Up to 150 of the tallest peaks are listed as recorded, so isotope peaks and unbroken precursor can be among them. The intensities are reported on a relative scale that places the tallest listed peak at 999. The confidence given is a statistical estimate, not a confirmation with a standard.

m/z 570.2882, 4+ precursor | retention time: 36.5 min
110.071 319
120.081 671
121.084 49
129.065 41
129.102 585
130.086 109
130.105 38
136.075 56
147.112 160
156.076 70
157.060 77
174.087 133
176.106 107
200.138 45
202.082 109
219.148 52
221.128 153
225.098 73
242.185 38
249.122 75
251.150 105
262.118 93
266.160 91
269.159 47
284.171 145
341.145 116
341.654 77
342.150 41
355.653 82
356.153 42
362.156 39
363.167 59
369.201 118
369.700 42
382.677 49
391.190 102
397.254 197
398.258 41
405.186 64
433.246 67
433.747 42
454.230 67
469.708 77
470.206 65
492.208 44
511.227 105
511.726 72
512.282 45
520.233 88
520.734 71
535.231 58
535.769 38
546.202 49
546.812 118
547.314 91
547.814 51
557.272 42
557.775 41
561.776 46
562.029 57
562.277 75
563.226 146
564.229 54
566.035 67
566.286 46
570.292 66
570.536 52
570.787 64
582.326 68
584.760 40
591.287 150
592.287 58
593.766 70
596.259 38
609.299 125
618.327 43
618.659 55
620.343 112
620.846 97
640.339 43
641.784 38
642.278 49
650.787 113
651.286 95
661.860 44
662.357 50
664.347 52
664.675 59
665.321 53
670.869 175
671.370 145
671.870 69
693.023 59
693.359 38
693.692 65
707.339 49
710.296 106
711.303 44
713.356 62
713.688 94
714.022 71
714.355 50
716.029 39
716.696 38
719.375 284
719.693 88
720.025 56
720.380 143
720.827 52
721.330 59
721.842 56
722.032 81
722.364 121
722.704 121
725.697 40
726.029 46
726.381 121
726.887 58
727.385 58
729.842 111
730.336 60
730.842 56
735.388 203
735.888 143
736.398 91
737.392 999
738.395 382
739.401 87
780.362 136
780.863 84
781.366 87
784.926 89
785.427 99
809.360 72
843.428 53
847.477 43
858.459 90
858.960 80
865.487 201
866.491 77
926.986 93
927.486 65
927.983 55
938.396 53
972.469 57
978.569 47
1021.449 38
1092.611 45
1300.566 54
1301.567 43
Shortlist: {"NSSHHFVETFNIKPQDLHK": 0.99}
Modified residues: none
Explained intensity: 78%
Bond coverage: 17 of 18
Protein match: HAUS augmin-like complex subunit 6 (HAUS6, Q7Z4H7)
Protein positions: 146-164
Taxon: Homo sapiens
Measured neutral mass: 2277.124 Da
Order not shown by the fragments: S3-H4
Marked peaks: 147.112: y1, 284.171: y2, 397.254: y3, 512.282: y4, 640.339: y5, 737.392: y6, 369.201: y6(2+), 865.487: y7, 433.246: y7(2+), 978.569: y8, 1092.611: y9, 546.812: y9(2+), 620.343: y10(2+), 670.869: y11(2+), 735.388: y12(2+), 784.926: y13(2+), 858.459: y14(2+), 926.986: y15(2+), 618.327: y15(3+), 693.023: y17(3+), 722.032: y18(3+), 202.082: b2, 563.226: b5, 710.296: b6, 355.653: b6(2+), 809.360: b7, 405.186: b7(2+), 469.708: b8(2+), 520.233: b9(2+), 593.766: b10(2+), 1300.566: b11, 650.787: b11(2+), 129.102: y1-H2O, 130.086: y1-NH3, 266.160: y2-H2O, 719.375: y6-H2O, 847.477: y7-H2O, 661.860: y11-H2O(2+), 662.357: y11-NH3(2+), 726.381: y12-H2O(2+), 546.202: b5-NH3, 1021.449: b9-H2O, 511.227: b9-H2O(2+), 584.760: b10-H2O(2+), 641.784: b11-H2O(2+), 642.278: b11-NH3(2+), 174.087: a2, 781.366: a7, 566.035: p-NH3(4+), 221.128: internal-TF-CO, 225.098: internal-SH, 242.185: internal-IK, 249.122: internal-TF, 251.150: internal-LH, 262.118: internal-FN, 341.145: internal-PQD, 362.156: internal-SHH, 363.167: internal-TFN, 454.230: internal-PQDL, 492.208: internal-ETFN, 591.287: internal-PQDLH, 110.071: Imm-H, 120.081: Imm-F, 121.084: Imm-F isotope, 130.105: y1-H2O isotope, 342.150: internal-PQD isotope, 356.153: b6(2+) isotope, 369.700: y6(2+) isotope, 398.258: y3 isotope, 433.747: y7(2+) isotope, 470.206: b8(2+) isotope, 511.726: b9-H2O(2+) isotope, 520.734: b9(2+) isotope, 547.314: y9(2+) isotope, 547.814: y9(2+) 2nd isotope, 564.229: b5 isotope, 566.286: p-NH3(4+) isotope, 592.287: internal-PQDLH isotope, 618.659: y15(3+) isotope, 620.846: y10(2+) isotope, 651.286: b11(2+) isotope, 671.370: y11(2+) isotope, 671.870: y11(2+) 2nd isotope, 693.359: y17(3+) isotope, 693.692: y17(3+) 2nd isotope, 711.303: b6 isotope, 720.380: y6-H2O isotope, 722.364: y18(3+) isotope, 722.704: y18(3+) 2nd isotope, 726.887: y12-H2O(2+) isotope, 727.385: y12-H2O(2+) 2nd isotope, 735.888: y12(2+) isotope, 738.395: y6 isotope, 739.401: y6 2nd isotope, 785.427: y13(2+) isotope, 858.960: y14(2+) isotope, 866.491: y7 isotope, 927.486: y15(2+) isotope, 927.983: y15(2+) 2nd isotope, 1301.567: b11 isotope

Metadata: The biological source of the sample is Homo sapiens. Digestion: trypsin. Fragmentation = HCD.